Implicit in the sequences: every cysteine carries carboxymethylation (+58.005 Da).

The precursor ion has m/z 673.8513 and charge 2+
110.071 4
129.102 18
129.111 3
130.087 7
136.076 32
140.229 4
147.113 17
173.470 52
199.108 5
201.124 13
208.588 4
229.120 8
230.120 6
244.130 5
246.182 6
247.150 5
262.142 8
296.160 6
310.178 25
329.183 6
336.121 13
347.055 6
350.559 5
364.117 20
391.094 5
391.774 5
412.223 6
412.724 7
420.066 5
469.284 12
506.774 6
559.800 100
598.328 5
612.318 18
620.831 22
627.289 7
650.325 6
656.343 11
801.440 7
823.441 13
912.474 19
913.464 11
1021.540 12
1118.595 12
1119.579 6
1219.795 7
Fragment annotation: 129.10 = y1-H2O; 130.09 = y1-NH3; 147.11 = y1; 201.12 = a2; 229.12 = b2; 412.22 = y8++; 412.72 = y8++ M+1; 469.28 = y5; 559.80 = y11++; 598.33 = y6; 823.44 = y8; 1021.54 = y10; 1118.60 = y11
ID: VEPPTPQEPGPAK [0.99]
Molecular formula: C60H95N15O20
Theoretical neutral mass: 1345.6878 Da
Error: +0.2 ppm
Bond coverage: 6 of 12
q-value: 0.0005
Source protein: Myosin phosphatase Rho-interacting protein (MPRIP, Q6WCQ1)
Organism: Homo sapiens
Residues the ladder does not order: V1-E2, P4-T5, P6-Q7, P9-A12

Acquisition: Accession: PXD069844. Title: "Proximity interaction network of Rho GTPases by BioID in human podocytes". Sample species: Homo sapiens. Recorded for this sample: material: immortalized podocytes, streptavidin pulldown; treatment: BioID bait Cdc42; genotype: wild type. Enzyme used for proteolysis: trypsin. Tandem mass spectra were obtained on Orbitrap Fusion.